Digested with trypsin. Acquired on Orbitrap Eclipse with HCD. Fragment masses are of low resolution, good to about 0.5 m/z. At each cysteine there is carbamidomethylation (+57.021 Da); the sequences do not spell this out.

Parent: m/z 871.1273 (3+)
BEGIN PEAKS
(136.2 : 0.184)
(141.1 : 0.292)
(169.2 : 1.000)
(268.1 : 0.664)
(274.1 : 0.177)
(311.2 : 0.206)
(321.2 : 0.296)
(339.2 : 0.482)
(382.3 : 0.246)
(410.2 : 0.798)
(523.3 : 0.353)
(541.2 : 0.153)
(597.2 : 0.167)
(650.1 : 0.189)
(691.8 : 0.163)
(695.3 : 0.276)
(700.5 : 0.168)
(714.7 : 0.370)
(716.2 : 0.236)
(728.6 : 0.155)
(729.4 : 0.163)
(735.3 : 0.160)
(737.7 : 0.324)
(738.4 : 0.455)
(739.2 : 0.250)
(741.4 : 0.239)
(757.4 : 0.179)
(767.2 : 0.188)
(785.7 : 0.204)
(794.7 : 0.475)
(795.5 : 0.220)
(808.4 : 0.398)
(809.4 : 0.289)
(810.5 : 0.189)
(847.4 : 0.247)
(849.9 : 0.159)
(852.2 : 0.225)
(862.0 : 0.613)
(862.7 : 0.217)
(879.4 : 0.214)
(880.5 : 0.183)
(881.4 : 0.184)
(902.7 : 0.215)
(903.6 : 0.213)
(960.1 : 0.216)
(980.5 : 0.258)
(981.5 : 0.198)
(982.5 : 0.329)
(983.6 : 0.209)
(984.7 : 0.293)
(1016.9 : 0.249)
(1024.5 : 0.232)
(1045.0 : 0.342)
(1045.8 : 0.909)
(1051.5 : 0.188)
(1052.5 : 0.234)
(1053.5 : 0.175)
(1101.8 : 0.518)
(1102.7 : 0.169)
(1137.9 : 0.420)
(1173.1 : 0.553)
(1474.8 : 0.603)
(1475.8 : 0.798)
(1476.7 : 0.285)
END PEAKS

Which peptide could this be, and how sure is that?
* PAVAALGDLTDLPTYEHIQTALSSK (confidence 0.99)

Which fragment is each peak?
- immonium Y, 136.2
- a2, 141.1
- b2, 169.2
- b3, 268.1
- a4, 311.2
- y3, 321.2
- b4, 339.2
- a5, 382.3
- b5, 410.2
- b6, 523.3
- b8, 695.3
- y13 2+, 737.7
- y14 2+, 794.7
- b9, 808.4
- y8, 847.4
- y15 2+, 852.2
- a10, 881.4
- y16 2+, 902.7
- y9, 984.7
- y18 2+, 1016.9
- b11, 1024.5
- y19 2+, 1045.0
- y20 2+, 1101.8
- y22 2+, 1173.1
- y13, 1474.8

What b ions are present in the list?
b2, b3, b4, b5, b6, b8, b9 and b11.

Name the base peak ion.
m/z 169.2, ion b2, the first 2 residues (PA), charge 1+.

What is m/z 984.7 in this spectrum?
That peak, m/z 984.7, is y9: the last 9 residues (HIQTALSSK), charge 1+.